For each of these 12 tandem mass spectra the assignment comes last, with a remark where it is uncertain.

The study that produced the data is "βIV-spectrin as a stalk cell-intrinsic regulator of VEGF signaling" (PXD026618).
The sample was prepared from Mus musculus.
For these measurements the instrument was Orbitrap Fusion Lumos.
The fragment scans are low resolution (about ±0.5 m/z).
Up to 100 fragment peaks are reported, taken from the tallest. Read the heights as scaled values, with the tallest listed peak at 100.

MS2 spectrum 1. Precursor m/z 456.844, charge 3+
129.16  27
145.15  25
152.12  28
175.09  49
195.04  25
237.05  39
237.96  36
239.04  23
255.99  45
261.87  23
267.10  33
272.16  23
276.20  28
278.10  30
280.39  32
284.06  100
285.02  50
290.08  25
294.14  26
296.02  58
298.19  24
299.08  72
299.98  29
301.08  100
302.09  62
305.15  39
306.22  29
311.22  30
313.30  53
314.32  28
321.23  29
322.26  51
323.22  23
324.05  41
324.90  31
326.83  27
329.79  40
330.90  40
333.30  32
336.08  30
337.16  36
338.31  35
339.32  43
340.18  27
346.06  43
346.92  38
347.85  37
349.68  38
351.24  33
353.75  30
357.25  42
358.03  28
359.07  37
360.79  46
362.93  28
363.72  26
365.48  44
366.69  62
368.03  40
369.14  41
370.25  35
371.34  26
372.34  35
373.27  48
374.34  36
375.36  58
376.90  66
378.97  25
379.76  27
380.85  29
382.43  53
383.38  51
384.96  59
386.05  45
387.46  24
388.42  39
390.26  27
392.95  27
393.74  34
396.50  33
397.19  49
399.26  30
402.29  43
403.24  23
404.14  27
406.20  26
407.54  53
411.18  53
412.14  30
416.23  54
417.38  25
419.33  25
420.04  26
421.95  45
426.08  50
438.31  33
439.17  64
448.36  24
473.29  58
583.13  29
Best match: no reliable match

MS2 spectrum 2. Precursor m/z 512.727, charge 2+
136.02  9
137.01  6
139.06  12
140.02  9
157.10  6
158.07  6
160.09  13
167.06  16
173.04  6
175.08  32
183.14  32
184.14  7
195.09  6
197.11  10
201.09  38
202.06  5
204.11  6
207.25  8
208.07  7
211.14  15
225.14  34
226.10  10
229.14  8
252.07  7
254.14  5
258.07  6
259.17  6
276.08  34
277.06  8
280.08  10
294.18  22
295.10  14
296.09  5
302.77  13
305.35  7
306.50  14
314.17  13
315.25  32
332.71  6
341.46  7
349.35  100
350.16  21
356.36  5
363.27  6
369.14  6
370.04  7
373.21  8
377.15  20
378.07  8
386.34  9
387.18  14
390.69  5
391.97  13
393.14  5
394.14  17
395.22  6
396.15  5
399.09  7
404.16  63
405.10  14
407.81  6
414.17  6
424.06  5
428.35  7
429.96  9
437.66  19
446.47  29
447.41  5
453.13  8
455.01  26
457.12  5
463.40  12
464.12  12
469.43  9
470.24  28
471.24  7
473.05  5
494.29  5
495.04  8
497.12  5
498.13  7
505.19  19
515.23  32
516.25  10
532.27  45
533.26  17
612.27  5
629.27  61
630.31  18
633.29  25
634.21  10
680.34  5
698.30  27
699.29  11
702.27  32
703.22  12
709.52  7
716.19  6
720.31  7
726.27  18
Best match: EVS[Phospho]PQQTR
Probability: 0.99
Matched intensity: 31%
Annotated peaks: y(1)-H2O = 157.10; y(1) = 175.08; a(2) = 201.09; b(2)-H2O = 211.14; b(2) = 229.14; y(2) = 276.08; y(5)++ = 315.25; y(3)-NH3 = 387.18; y(3) = 404.16; y(3) iso1 = 405.10; y(4) = 532.27; y(4) iso1 = 533.26; y(5)-NH3 = 612.27; y(5) = 629.27; y(5) iso1 = 630.31; y(6)-H3PO4 = 698.30; y(6)-H3PO4 iso1 = 699.29

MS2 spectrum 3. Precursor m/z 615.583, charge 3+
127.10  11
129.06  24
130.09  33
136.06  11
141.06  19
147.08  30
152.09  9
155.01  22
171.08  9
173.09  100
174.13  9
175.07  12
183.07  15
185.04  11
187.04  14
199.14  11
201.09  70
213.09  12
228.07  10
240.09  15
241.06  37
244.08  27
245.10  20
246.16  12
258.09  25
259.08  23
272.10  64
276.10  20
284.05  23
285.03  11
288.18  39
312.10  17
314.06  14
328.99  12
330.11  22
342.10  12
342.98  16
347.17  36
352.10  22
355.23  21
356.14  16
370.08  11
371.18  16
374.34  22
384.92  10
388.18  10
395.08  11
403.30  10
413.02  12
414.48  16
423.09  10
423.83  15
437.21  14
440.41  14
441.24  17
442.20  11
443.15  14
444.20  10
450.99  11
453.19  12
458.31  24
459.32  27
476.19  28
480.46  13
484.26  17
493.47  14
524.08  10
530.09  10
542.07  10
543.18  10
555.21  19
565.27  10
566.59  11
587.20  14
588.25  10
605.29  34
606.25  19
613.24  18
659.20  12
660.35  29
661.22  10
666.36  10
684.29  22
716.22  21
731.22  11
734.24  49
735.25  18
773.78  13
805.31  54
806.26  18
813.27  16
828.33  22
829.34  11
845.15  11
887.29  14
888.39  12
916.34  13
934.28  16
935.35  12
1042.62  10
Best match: SLAVS[Phospho]DEEEAEEEAEK
Probability: 0.98
Matched intensity: 41%
Annotated peaks: y(1)-H2O = 129.06; y(1)-NH3 = 130.09; y(1) = 147.08; a(2) = 173.09; b(2)-H2O = 183.07; b(2) = 201.09; a(3) = 244.08; y(2)-H2O = 258.09; b(3) = 272.10; y(2) = 276.10; y(3)-NH3 = 330.11; y(3) = 347.17; b(4) = 371.18; y(4) = 476.19; b(6)-H3PO4 = 555.21; y(5)-H2O = 587.20; y(5) = 605.29; b(7)-H3PO4 = 684.29; y(6) = 734.24; y(6) iso1 = 735.25; y(7) = 805.31; y(7) iso1 = 806.26; y(8) = 934.28; y(8) iso1 = 935.35

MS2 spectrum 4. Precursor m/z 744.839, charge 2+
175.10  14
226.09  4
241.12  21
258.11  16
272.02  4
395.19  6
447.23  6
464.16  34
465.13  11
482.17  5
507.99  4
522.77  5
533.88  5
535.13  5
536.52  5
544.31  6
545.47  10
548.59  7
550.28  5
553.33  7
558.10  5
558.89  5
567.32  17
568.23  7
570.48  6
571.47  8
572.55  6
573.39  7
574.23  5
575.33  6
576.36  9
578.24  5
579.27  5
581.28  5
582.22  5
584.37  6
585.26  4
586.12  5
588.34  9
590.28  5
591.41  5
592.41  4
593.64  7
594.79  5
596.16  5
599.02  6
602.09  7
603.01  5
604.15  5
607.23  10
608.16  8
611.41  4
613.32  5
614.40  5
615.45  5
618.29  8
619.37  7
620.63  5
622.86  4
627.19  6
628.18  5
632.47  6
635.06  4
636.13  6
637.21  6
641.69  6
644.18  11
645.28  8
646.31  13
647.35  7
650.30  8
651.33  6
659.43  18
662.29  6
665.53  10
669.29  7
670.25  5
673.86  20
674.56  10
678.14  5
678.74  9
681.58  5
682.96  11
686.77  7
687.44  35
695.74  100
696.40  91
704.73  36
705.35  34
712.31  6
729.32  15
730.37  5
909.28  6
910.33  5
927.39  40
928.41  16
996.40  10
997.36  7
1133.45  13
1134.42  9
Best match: TRHS[Phospho]PTPQQSNR
Probability: 0.80
Other candidates: TRHSPT[Phospho]PQQSNR (confidence 0.20)
Positional isomers that this scan does not fully resolve.
Annotated peaks for the leading candidate: y(1) = 175.10; b(2)-NH3 = 241.12; b(2) = 258.11; b(3) = 395.19; b(4)-H3PO4 = 464.16; b(4)-H3PO4 iso1 = 465.13; y(10)-H3PO4++ = 567.32; y(10)-H2O++ = 607.23; b(6)-H3PO4 = 662.29; precursor-H3PO4++ = 695.74; y(6)-NH3 = 712.31; y(6) = 729.32; y(6) iso1 = 730.37; y(8) = 927.39; y(8) iso1 = 928.41; y(9)-H3PO4 = 996.40; y(9)-H3PO4 iso1 = 997.36; y(10)-H3PO4 = 1133.45; y(10)-H3PO4 iso1 = 1134.42

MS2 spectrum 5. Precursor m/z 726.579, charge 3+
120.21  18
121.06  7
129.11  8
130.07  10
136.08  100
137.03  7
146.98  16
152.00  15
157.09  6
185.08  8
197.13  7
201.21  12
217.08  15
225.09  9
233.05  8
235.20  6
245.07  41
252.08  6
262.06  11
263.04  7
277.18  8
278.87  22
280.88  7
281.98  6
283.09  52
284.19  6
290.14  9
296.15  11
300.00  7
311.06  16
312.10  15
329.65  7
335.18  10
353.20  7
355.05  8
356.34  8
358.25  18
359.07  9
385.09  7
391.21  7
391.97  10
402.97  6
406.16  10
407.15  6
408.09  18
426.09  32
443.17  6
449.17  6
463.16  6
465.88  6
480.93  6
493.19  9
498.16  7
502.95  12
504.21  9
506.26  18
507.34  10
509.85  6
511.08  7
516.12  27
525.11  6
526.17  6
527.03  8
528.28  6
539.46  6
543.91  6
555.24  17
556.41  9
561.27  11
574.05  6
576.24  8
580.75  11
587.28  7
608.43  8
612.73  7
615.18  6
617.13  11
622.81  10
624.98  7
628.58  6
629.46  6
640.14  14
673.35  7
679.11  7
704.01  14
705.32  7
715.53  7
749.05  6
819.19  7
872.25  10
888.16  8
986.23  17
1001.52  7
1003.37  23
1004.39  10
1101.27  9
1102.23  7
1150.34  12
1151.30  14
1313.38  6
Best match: unidentified

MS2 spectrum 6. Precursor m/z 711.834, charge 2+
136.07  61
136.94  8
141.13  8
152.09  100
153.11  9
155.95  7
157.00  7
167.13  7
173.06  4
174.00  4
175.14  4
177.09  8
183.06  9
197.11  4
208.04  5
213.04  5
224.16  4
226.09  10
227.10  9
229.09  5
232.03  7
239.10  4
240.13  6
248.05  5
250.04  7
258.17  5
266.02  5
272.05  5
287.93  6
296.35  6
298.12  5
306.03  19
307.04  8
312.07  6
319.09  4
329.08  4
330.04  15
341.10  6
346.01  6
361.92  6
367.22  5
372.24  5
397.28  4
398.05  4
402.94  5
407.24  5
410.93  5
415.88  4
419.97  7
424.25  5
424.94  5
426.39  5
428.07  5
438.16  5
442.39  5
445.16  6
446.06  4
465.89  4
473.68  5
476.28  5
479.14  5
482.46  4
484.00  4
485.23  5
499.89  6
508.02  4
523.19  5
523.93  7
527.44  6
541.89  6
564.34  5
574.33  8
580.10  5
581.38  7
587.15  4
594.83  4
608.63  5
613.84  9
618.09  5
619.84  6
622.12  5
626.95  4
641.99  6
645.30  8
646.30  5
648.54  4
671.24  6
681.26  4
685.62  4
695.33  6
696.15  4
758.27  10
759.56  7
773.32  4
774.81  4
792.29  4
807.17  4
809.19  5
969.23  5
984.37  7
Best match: not identified

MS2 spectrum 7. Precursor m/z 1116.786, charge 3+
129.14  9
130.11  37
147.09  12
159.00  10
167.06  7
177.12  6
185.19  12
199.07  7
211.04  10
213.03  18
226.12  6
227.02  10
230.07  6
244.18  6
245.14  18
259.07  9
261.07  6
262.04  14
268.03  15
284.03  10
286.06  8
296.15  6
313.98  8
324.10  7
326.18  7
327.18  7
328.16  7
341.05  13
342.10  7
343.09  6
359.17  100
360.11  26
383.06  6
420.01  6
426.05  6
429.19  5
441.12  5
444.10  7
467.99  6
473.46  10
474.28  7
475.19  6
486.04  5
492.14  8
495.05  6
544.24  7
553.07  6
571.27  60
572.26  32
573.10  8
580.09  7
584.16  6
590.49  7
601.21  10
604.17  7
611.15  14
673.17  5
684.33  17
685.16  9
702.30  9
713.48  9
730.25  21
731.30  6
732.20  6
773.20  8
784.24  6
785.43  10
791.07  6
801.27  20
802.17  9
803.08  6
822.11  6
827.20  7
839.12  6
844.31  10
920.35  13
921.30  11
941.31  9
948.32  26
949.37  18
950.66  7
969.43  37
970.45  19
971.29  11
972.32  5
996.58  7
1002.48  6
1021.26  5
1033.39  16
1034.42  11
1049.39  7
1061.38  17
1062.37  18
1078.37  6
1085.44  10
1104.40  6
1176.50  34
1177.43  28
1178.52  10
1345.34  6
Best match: ARDEEEAFLDWS[Phospho]DEDDGGFDPSTLPDPDK
Probability: 0.95
Matched intensity: 54%
Annotated peaks: y(1)-H2O = 129.14; y(1)-NH3 = 130.11; y(1) = 147.09; imm(W) = 159.00; b(2)-NH3 = 211.04; y(2)-H2O = 244.18; y(2)-NH3 = 245.14; y(2) = 262.04; y(5)++ = 286.06; b(3)-NH3 = 326.18; y(3)-H2O = 341.05; y(3) = 359.17; y(3) iso1 = 360.11; y(5) = 571.27; b(5)-NH3 = 584.16; b(5) = 601.21; y(6) = 684.33; y(6) iso1 = 685.16; a(6) = 702.30; b(6) = 730.25; b(6) iso1 = 731.30; b(7)-NH3 = 784.24; y(7) = 785.43; b(7) = 801.27; b(7) iso1 = 802.17; a(8) = 920.35; b(8) = 948.32; b(8) iso1 = 949.37; y(9) = 969.43; y(9) iso1 = 970.45; b(16)++ = 1002.48; b(9) = 1061.38; b(10) = 1176.50; b(10) iso1 = 1177.43

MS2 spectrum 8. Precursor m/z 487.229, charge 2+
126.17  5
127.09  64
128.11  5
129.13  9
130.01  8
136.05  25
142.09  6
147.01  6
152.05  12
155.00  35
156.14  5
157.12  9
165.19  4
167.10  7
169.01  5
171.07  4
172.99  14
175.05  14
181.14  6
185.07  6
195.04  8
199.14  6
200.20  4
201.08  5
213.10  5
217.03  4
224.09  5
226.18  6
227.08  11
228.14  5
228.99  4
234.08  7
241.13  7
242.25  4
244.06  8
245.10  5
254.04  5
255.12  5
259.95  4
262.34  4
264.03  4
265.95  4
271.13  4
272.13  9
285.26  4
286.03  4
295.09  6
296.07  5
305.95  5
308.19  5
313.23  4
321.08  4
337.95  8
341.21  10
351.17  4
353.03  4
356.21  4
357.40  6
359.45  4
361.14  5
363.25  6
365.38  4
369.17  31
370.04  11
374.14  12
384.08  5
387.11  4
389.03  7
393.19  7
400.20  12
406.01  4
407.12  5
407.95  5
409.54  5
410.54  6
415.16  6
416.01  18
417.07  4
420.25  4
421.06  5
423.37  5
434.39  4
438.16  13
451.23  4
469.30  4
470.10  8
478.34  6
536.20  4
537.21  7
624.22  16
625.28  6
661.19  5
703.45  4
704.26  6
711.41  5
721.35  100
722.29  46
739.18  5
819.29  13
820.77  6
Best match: GPPSVS[Phospho]PPR
Probability: 0.95
Matched intensity: 46%
Annotated peaks: a(2) = 127.09; b(2) = 155.00; y(1)-H2O = 157.12; y(1) = 175.05; a(3) = 224.09; b(3)-H2O = 234.08; y(2)-NH3 = 255.12; y(2) = 272.13; b(4)-H2O = 321.08; y(3)-H2O = 351.17; y(3) = 369.17; y(3) iso1 = 370.04; b(5) or y(4)-H3PO4 = 438.16; y(4) = 536.20; y(5)-H3PO4 = 537.21; y(6)-H3PO4 = 624.22; y(6)-H3PO4 iso1 = 625.28; y(6)-H2O = 704.26; y(7)-H3PO4 = 721.35; y(6) = 722.29; y(7) = 819.29

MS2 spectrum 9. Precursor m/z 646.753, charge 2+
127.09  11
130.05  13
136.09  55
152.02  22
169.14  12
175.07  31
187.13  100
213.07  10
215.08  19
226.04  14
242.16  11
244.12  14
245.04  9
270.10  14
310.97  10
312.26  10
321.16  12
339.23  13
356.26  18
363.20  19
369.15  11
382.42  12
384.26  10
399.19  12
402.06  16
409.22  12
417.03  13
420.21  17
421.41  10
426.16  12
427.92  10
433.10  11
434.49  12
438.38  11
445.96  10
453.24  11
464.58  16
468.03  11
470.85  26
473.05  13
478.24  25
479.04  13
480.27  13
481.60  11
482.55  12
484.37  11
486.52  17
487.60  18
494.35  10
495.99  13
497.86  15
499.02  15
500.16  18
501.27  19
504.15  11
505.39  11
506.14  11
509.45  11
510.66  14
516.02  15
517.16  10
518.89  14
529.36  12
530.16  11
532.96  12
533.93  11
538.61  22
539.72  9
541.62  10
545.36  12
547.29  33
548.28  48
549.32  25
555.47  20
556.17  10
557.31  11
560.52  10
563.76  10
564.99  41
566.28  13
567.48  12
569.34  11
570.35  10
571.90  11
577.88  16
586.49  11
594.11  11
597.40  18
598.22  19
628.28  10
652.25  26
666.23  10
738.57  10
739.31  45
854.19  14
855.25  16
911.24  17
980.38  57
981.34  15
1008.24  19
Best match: TLS[Phospho]GDSSSDSTR
Probability: 0.95
Matched intensity: 23%
Annotated peaks: y(1) = 175.07; a(2) = 187.13; b(2) = 215.08; y(3) = 363.20; y(4) = 478.24; y(11)-H3PO4++ = 547.29; y(6) = 652.25; y(7) = 739.31; y(9) = 911.24; y(10)-H3PO4 = 980.38; y(10)-H3PO4 iso1 = 981.34

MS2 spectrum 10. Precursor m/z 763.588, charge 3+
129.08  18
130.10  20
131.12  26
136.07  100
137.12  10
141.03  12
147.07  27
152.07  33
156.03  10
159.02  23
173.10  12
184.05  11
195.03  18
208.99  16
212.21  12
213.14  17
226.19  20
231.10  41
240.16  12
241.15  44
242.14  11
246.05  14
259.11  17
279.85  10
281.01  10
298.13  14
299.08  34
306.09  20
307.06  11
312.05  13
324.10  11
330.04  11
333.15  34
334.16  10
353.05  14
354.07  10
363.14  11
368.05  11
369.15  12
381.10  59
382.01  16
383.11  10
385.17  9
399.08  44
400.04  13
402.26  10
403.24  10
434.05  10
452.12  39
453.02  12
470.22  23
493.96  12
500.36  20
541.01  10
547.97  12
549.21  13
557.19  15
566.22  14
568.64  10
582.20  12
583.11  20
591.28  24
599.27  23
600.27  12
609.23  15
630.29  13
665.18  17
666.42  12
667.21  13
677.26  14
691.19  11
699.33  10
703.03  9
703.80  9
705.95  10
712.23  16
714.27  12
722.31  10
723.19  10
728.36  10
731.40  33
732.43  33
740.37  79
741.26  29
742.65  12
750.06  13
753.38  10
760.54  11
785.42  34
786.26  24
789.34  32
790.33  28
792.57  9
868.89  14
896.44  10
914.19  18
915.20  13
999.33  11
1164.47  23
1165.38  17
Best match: unknown

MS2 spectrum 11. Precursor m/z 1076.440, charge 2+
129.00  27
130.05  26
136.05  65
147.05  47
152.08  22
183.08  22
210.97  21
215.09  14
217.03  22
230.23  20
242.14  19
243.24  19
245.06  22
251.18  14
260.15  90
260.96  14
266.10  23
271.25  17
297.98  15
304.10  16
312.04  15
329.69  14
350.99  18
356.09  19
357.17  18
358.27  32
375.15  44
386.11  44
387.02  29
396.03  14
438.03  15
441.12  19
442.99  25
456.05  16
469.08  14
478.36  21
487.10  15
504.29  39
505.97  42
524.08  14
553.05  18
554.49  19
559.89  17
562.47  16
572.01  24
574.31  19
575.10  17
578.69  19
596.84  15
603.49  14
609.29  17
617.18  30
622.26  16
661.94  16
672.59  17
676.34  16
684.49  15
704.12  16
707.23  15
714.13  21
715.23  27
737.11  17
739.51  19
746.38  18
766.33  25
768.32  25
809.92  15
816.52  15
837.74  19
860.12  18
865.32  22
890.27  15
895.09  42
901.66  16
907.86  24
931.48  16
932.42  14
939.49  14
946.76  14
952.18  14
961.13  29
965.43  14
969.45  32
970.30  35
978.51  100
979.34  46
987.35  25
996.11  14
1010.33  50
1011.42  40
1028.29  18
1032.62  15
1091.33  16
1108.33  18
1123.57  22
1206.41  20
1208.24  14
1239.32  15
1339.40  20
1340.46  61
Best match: RNDS[Phospho]S[Phospho]ELEDLSELEDLK
Probability: 0.85
Other candidates: RNDS[Phospho]SELEDLS[Phospho]ELEDLK (confidence 0.10)
Positional isomers that this scan does not fully resolve.
Matched intensity: 20%
Annotated peaks for the leading candidate: y(1)-H2O or a(1) = 129.00; y(1) = 147.05; y(2)-H2O = 242.14; y(2) = 260.15; a(3) = 358.27; y(3) = 375.15; b(3) = 386.11; y(4) = 504.29; b(4) = 553.05; y(5) = 617.18; y(6) = 746.38; b(8) = 1091.33; b(9)-H3PO4 = 1108.33; b(9) = 1206.41

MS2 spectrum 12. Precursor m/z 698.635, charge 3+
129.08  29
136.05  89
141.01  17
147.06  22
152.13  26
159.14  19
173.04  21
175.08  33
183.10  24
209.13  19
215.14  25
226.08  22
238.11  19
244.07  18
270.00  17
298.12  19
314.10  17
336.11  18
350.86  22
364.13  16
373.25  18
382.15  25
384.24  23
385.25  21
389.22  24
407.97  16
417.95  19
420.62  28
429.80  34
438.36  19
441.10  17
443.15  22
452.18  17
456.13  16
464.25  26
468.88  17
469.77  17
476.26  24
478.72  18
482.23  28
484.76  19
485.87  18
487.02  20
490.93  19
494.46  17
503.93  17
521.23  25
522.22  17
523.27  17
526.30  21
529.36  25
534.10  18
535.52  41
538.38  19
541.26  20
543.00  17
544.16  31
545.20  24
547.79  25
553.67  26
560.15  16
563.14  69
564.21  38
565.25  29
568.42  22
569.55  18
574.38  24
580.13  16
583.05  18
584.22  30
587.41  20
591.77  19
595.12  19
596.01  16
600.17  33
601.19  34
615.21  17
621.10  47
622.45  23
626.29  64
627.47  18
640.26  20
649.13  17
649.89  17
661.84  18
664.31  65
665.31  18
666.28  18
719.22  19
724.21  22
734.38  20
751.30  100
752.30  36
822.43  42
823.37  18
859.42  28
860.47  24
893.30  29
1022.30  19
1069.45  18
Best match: GTS[Phospho]RPGT[Phospho]PSAEAASTSSTLR
Probability: 0.55
Other candidates: GT[Phospho]SRPGT[Phospho]PSAEAASTSSTLR (confidence 0.25); GTS[Phospho]RPGTPS[Phospho]AEAASTSSTLR (confidence 0.10)
Positional isomers that this scan does not fully resolve.
Annotated peaks for the leading candidate: b(2)-H2O = 141.01; b(2) = 159.14; y(1) = 175.08; a(3) = 298.12; b(4)-H3PO4 = 384.24; y(3) = 389.22; b(9)-H3PO4++ = 452.18; y(4) = 476.26; b(4) = 482.23; y(5) = 563.14; b(11)++ = 601.19; y(6) = 664.31; y(6) iso1 = 665.31; b(7)-H3PO4 = 719.22; y(7) = 751.30; y(7) iso1 = 752.30; y(8) = 822.43; y(8) iso1 = 823.37; y(9) = 893.30